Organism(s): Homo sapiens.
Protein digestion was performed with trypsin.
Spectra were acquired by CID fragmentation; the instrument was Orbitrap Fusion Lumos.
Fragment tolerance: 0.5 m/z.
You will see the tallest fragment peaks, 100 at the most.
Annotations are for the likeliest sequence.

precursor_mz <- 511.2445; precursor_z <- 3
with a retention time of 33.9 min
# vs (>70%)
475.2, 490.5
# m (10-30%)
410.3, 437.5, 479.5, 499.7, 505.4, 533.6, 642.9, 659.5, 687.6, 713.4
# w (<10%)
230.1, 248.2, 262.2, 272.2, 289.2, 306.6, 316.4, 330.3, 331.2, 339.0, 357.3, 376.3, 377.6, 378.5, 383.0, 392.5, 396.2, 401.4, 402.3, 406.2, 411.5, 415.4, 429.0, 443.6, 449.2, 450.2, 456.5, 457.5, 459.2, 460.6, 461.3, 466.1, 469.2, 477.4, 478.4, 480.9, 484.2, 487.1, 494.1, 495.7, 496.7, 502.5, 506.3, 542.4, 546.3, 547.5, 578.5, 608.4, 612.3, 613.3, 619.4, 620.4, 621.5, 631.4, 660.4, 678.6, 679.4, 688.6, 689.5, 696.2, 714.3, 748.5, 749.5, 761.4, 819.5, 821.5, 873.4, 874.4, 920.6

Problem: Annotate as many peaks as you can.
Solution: 449.2 y_3 +C(cam)NR | 612.3 y_4 +Y | 713.4 y_5 +T | 357.3 y_5++ | 873.4 y_6 +C(cam) | 437.5 y_6++ | 546.3 b_4 | 659.5 b_5 +I | 330.3 b_5++ | 819.5 b_6 +C(cam) | 410.3 b_6++ | 679.4 b_10++ | 272.2 y_2-NH3 | 533.6 b_8-H2O++ | 505.4 precursor-H2O+++ | 450.2 y_3 isotope | 613.3 y_4 isotope | 660.4 b_5 isotope | 714.3 y_5 isotope | 874.4 y_6 isotope

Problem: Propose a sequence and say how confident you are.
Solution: (tmt)-TTGGIC(cam)TYC(cam)NR (0.99)

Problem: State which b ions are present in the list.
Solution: b4, b5, b6 and b10.

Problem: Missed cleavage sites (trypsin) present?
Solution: Missed cleavages: none.

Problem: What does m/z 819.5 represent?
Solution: m/z 819.5 corresponds to b_6, i.e. the first 6 residues (TTGGIC), charge 1+.

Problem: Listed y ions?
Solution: y3, y4, y5 and y6.